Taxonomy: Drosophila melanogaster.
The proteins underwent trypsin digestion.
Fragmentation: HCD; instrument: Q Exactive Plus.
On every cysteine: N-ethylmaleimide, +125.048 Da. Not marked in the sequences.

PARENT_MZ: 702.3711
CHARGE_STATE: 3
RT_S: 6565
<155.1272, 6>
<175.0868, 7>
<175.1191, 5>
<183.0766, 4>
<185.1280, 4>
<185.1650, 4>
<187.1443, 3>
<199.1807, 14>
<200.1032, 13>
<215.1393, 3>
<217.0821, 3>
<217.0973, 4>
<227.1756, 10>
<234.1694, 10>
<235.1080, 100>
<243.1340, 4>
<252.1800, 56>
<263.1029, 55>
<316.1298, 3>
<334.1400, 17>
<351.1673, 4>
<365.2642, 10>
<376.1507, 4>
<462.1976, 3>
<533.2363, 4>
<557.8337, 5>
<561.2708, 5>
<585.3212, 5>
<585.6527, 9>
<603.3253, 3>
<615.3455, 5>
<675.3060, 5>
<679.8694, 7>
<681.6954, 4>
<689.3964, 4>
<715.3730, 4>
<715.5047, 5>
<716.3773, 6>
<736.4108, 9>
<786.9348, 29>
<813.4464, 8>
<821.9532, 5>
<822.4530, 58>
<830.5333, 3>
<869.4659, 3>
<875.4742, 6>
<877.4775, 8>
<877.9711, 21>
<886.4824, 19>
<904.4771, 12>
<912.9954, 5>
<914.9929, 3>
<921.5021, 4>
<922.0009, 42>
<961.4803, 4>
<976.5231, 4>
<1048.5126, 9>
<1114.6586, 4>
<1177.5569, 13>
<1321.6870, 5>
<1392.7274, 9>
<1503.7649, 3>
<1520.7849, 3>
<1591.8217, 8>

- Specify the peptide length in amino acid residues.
  18 residues in total.

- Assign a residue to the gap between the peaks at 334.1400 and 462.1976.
  The separation is 128.0576, consistent with glutamine (Q) at residue mass 128.0586.

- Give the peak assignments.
  y1 +K[Label:13C(6)15N(2)]	155.13
y2 +P	252.18
y3 +L	365.26
y6 +K[Label:13C(6)15N(2)]TI	715.50
y7 +D	830.53
y9 +HF	1114.66
y9++	557.83
y10++ +D	615.35
y11++ +E	679.87
y12++ +L	736.41
y13++ +T	786.93
y14++ +A	822.45
y15++ +Q	886.48
y16++ +A	922.00
b2 +DF	263.10
b3 +A	334.14
b4 +Q	462.20
b5 +A	533.24
y2-H2O	234.17
y14-H2O++	813.45
y15-H2O++	877.48
y15-NH3++	877.97
y16-H2O++	913.00
b3-H2O	316.13
a2	235.11
internal-TL-CO	187.14
internal-IL-CO	199.18
internal-AQ	200.10
internal-TL	215.14
internal-IL	227.18
internal-LE	243.13

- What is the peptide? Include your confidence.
  DFAQATLEDHFDK[Label:13C(6)15N(2)]TILPK[Label:13C(6)15N(2)]
Posterior probability: 0.99
Not ruled out: -

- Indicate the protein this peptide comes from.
  Microfibrillar-associated protein 1 (Mfap1, Q9W062), residues 397 to 414.

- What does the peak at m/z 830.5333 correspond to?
  The signal at m/z 830.5333 corresponds to y7, namely the last 7 residues (DKTILPK), charge 1+.